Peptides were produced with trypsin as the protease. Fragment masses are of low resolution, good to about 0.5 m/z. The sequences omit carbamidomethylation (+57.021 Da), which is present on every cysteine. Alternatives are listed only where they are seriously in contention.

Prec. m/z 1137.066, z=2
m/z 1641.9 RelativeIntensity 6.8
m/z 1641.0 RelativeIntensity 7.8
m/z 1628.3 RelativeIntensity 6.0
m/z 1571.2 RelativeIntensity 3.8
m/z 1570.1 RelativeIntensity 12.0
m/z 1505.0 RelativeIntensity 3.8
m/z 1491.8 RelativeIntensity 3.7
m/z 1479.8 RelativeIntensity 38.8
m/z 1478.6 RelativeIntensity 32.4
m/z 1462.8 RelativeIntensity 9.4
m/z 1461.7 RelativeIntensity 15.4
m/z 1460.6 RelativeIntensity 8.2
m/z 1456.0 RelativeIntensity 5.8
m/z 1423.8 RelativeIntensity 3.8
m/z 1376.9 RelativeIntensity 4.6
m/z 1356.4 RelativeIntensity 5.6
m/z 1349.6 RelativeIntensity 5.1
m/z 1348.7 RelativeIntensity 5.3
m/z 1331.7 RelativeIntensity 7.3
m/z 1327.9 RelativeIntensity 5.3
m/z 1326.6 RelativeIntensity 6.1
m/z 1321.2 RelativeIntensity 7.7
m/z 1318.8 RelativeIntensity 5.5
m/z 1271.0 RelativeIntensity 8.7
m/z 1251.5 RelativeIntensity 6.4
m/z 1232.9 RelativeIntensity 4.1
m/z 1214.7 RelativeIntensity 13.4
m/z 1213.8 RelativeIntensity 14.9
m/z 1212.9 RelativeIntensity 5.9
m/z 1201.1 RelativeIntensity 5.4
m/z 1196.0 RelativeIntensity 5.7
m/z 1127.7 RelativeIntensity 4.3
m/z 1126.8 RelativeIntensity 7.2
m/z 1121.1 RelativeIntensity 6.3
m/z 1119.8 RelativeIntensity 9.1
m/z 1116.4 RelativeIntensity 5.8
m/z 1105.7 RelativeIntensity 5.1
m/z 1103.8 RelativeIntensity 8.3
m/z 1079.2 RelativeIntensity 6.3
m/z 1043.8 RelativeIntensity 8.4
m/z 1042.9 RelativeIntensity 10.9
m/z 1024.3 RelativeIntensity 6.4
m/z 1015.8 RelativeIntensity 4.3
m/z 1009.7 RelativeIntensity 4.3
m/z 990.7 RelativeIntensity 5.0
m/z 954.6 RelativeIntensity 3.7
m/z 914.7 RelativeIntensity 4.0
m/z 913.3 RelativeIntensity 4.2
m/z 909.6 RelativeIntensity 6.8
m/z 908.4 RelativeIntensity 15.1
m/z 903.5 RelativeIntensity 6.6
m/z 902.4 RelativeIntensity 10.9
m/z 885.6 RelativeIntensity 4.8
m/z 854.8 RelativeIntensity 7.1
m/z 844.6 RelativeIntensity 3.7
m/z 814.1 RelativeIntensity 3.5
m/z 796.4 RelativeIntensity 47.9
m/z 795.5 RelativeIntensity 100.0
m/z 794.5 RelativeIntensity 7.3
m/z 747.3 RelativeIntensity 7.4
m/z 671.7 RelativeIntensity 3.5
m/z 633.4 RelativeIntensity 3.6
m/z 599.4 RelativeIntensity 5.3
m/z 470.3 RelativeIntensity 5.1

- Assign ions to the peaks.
  470.3 y3; 599.4 y4; 795.5 y6; 908.4 y7; 1126.8 y9; 1213.8 y10; 1456.0 y12; 1570.1 y13; 1641.0 y14; 633.4 b5; 1478.6 b13; 1348.7 b12-NH3; 1461.7 b13-NH3; 1119.8 a10; 796.4 y6 isotope; 909.6 y7 isotope; 1127.7 y9 isotope; 1214.7 y10 isotope; 1349.6 b12-NH3 isotope; 1462.8 b13-NH3 isotope; 1571.2 y13 isotope; 1641.9 y14 isotope

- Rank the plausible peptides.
    IYNEIANEISSMIPVEWEK(+8.01) - 90%
  LYNEIANEISSMIPVEWEK(+8.01) - 10%
The I/L forms fit the peaks equally well.

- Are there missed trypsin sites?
  There are none.